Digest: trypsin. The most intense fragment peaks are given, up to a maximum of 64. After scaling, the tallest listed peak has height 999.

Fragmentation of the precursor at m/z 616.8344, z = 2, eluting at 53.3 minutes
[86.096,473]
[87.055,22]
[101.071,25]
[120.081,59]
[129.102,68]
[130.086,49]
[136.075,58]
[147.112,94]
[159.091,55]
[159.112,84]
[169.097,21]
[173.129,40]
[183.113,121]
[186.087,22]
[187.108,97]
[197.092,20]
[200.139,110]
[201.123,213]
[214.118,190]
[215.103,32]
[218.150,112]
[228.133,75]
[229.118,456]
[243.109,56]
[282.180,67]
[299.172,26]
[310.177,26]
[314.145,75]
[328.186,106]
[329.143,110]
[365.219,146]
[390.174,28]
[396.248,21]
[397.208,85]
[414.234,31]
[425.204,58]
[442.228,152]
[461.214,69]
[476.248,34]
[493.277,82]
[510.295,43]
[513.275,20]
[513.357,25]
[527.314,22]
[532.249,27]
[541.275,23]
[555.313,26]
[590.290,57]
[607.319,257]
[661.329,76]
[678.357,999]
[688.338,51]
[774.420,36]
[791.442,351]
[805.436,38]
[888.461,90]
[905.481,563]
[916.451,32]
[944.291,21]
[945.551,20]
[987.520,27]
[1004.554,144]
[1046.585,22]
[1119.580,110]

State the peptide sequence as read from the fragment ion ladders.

The precursor's neutral mass is 1231.654 Da, given m/z 616.8344 and charge 2+.

y series, read from the C-terminus, beginning at water plus a proton (19.018):
y1 147.112: +128.094 = K
y2 218.150: +71.038 = A
y3 365.219: +147.069 = F
y4 493.277: +128.058 = Q
y5 607.319: +114.042 = N
y6 678.357: +71.038 = A
y7 791.442: +113.085 = L/I
y8 905.481: +114.039 = N
y9 1004.554: +99.073 = V
y10 1119.580: +115.026 = D
Gap from the last y ion to MH+: 113.08 = L/I

Here is the b series, read from the N-terminus and starting from a proton (1.007):
b2 229.118: +228.111 = maybe D + L/I, or E + V, or M + P; order not shown
b3 328.186: +99.068 = V
b4 442.228: +114.042 = N
b5 555.313: +113.085 = L/I

The matched sequence, LDVNIANQFAK, has a theoretical mass of 1231.656 Da. Caveat: nothing in these steps tells L from I.

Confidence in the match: high
Peaks accounted for: y1 +K at 147.112, y2 +A at 218.150, y3 +F at 365.219, y4 +Q at 493.277, y5 +N at 607.319, y6 +A at 678.357, y7 +I at 791.442, y8 +N at 905.481, y9 +V at 1004.554, y10 +D at 1119.580, b2 +LD at 229.118, b3 +V at 328.186, b4 +N at 442.228, b5 +I at 555.313, y1-18 at 129.102, y1-17 at 130.086, y2-18 at 200.139, y4-17 at 476.248, y5-17 at 590.290, y6-17 at 661.329, y7-17 at 774.420, y8-17 at 888.461, y9-17 at 987.520, b3-18 at 310.177, b4-17 at 425.204, a2 at 201.123, a4 at 414.234, internal AN at 186.087, internal DV-28 at 187.108, internal VN at 214.118, internal DV at 215.103, internal NI at 228.133, internal NQ at 243.109, internal NIA at 299.172, internal ANQ at 314.145, internal DVN at 329.143, internal NQF at 390.174, internal ANQF at 461.214, Imm-L/I at 86.096, Imm-N at 87.055, Imm-Q at 101.071, Imm-F at 120.081